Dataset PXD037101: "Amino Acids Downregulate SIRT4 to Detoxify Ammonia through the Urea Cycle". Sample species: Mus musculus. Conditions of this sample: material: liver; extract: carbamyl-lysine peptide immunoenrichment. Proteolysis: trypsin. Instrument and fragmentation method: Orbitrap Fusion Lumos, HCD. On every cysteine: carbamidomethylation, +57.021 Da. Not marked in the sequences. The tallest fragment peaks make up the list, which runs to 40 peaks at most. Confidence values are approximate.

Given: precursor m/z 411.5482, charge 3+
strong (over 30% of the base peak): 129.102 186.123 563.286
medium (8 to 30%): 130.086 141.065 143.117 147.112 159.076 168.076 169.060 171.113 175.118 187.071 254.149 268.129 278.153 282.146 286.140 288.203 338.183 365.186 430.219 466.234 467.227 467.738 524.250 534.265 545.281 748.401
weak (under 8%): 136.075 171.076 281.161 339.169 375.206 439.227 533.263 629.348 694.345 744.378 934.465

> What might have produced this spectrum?
QGLGEGKPTSMK (confidence 99%)

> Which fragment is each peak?
129.102 = y1-H2O; 563.286 = y5; 186.123 = int. GK; 147.112 = y1; 282.146 = y5^2+; 467.738 = y9^2+; 365.186 = y3; 466.234 = y4; 130.086 = y1-NH3; 748.401 = y7; 168.076 = b2-H2O; 143.117 = int. GL-CO; 187.071 = int. GE; 268.129 = int. PTS-H2O; 286.140 = int. PTS; 467.227 = b5-H2O; 524.250 = b6-H2O; 545.281 = y5-H2O; 278.153 = y2; 171.113 = int. GL; 338.183 = b4-H2O; 430.219 = y8-H2O^2+; 169.060 = b2-NH3; 159.076 = int. GE-CO; 281.161 = b3-H2O; 934.465 = y9; 439.227 = y8^2+; 339.169 = b4-NH3